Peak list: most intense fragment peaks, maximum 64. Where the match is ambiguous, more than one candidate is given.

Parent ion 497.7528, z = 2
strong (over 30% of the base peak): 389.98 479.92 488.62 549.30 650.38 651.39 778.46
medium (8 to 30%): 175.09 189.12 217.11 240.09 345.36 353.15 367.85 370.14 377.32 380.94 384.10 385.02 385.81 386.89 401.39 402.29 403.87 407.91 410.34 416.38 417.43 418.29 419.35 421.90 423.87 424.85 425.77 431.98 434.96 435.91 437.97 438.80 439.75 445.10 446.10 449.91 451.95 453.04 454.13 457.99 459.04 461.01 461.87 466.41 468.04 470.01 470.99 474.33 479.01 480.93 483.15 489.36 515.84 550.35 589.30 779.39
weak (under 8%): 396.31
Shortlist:
1. SEKTMKDR | 0.99
Molecular formula: C39H71N13O15S
Calculated mass: 993.4913 Da
Precursor mass error: -0.3 ppm
Bonds covered: 5 of 7
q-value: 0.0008
Neutral mass: 993.491 Da
Peak annotations:
y(1) 175.09
a(2) 189.12
b(2) 217.11
y(6)++ 389.98
y(3) 418.29
precursor-H2O++ 488.62
y(4) 549.30
y(4) 13C 550.35
y(5) 650.38
y(5) 13C 651.39
y(6) 778.46
y(6) 13C 779.39

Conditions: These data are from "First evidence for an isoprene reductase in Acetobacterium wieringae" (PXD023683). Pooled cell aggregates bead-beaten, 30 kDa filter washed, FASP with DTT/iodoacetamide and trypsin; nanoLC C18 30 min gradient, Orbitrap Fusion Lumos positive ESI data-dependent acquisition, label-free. Experimental condition: organism: enrichment culture (Acetobacterium wieringae and Comamonas sp.); material: cells; medium: H2/bicarbonate minimal medium; treatment: no isoprene; time: 10 days. Digestion enzyme: trypsin. The fragmentation method was HCD, and the measurements were made on Orbitrap Fusion Lumos. Fragment masses are of low resolution, good to about 0.5 m/z.